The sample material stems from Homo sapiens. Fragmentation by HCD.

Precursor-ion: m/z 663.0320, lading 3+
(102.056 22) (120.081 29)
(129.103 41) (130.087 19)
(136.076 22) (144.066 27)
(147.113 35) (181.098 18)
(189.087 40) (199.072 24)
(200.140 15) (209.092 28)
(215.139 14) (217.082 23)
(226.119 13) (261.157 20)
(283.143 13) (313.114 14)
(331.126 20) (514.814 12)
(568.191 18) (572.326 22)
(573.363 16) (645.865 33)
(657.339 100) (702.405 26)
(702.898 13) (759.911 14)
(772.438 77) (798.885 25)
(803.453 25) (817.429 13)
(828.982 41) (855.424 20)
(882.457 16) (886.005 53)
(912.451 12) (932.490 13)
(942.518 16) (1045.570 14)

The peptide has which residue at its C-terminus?
Lysine (K).

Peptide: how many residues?
The peptide has 17 residues.

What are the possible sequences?
DTNITRLQLETEIEALK (99%)

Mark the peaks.
y13(2+) at 772.438, y15(2+) at 886.005, y1-H2O at 129.103, y14(2+) at 828.982, a2 at 189.087, y1 at 147.113, y6 at 702.405, y7 at 803.453, b2-H2O at 199.072, b2 at 217.082, E immonium at 102.056, b3 at 331.126, y1-NH3 at 130.087, y5 at 573.363, b3-H2O at 313.114, int(IT) at 215.139, y9 at 1045.570, y8 at 932.490